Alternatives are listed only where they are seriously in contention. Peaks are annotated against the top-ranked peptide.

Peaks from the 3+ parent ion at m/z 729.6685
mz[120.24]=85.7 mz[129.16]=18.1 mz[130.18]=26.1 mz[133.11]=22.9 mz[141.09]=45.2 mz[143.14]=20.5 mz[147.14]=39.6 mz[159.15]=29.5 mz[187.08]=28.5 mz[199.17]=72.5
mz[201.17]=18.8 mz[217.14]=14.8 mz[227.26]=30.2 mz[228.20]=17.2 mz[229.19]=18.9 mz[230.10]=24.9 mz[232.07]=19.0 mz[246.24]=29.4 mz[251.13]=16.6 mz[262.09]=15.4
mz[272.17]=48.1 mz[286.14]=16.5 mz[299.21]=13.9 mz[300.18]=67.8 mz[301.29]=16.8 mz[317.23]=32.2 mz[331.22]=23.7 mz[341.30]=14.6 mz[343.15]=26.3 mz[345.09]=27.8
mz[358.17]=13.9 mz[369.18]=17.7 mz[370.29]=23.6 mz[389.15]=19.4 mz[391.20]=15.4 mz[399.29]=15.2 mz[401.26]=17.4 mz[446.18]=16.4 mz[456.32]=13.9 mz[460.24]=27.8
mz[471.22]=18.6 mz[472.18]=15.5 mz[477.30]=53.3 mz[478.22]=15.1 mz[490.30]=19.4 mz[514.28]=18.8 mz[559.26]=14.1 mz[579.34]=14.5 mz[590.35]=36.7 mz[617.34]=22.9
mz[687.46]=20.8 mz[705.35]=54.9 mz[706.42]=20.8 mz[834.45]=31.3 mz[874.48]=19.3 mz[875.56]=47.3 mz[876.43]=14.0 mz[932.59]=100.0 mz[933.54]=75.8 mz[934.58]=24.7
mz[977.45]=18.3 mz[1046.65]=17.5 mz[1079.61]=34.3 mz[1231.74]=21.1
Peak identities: 120.24 Imm-F; 129.16 y(1)-H2O; 147.14 y(1); 159.15 Imm-W; 229.19 y(2)-NH3; 246.24 y(2); 272.17 a(2); 299.21 y(3)-H2O; 300.18 b(2); 317.23 y(3); 399.29 b(3); 460.24 y(4)-NH3; 477.30 y(4); 478.22 y(4) 13C; 514.28 b(4); 590.35 y(5); 705.35 y(6); 706.42 y(6) 13C; 875.56 y(8); 876.43 y(8) 13C; 932.59 y(9); 933.54 y(9) 13C; 977.45 b(8); 1079.61 y(10)
Peptide matches: {"LWVDSC(+57.02)SEMFGGLDIC(+57.02)AVK": 0.90, "LWVDAC(+57.02)SEM(+15.99)FGGLDIC(+57.02)AVK": 0.05}
More than one peptide fits the precursor and some of the fragments.
Molecular formula: C95H147N23O30S3 | Intensity explained: 51% | Bond coverage: 13 of 18 | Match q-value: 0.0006 | From protein: Synapsin-3 (Syn3, O70441) | Position in protein: 333-351 | Measured neutral mass: 2185.984 Da | Order not shown by the fragments: L1-W2, S5-E8, G12-L13

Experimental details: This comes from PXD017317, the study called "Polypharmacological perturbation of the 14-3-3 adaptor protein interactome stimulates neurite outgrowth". Organism(s): Rattus norvegicus. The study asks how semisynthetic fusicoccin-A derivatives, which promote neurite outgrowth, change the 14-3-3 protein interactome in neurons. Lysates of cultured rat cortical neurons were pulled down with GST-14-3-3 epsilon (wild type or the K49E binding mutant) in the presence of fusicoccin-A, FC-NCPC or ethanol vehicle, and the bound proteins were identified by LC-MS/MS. Sample conditions: material: cortical neuron lysate; time: 7 days in vitro; extract: GST-14-3-3 epsilon pull-down. The digest was prepared with trypsin. Tandem mass spectra were obtained on Orbitrap Fusion. Expect fragment mass errors of up to 0.5 m/z.